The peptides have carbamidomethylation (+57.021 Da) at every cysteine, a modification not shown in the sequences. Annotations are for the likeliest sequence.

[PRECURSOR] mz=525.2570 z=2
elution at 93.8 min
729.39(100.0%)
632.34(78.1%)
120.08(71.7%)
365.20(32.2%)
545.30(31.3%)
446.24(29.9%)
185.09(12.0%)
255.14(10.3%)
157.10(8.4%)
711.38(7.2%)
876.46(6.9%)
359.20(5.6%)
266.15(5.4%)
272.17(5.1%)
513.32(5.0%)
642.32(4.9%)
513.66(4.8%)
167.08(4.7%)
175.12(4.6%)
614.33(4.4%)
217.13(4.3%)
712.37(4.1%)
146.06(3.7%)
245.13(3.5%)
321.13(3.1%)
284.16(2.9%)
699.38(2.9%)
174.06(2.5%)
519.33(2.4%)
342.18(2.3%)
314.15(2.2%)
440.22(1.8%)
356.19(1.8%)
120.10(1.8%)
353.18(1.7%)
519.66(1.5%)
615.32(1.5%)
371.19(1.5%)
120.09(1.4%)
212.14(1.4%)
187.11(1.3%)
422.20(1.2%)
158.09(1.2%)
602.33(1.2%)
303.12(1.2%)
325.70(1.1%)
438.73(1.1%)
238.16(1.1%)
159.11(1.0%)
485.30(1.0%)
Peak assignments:
175.12  y1 +R
272.17  y2 +P
359.20  y3 +S
446.24  y4 +S
545.30  y5 +V
632.34  y6 +S
729.39  y7 +P
365.20  y7++
876.46  y8 +F
438.73  y8++
174.06  b1 +(+42.01)-M
321.13  b2 +F
158.09  y1-NH3
255.14  y2-NH3
342.18  y3-NH3
614.33  y6-H2O
711.38  y7-H2O
356.19  y7-H2O++
303.12  b2-H2O
146.06  a1
157.10  internal PS-CO
159.11  internal SV-CO
167.08  internal PS-H2O
185.09  internal PS
187.11  internal SV
217.13  internal FP-CO
245.13  internal FP
266.15  internal PSV-H2O
284.16  internal PSV
371.19  internal PSVS
120.08  immonium F
Candidate sequences:
  (+42.01)-MFPSVSSPR (prob. 0.99)
Calculated mass: 1048.5012 Da | Share of listed intensity explained: 91% | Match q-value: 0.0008 | Protein: Nuclear pore complex protein Nup133 (Nup133, Q8R0G9) | Location: 1-9 | Protein's organism: Mus musculus | Precursor neutral mass: 1048.499 Da | Stretches of unproven order: none

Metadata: The biological material was derived from Mus musculus. Conditions of this sample: strain: C57BL/6; material: primary cortical neurons (embryonic, 7 days in vitro); medium: neurobasal medium with B27; extract: N-terminal peptide enrichment (TAILS); fraction: fraction 1. Proteolytic enzyme: trypsin. The instrument in this experiment was LTQ Orbitrap; ions were fragmented by HCD.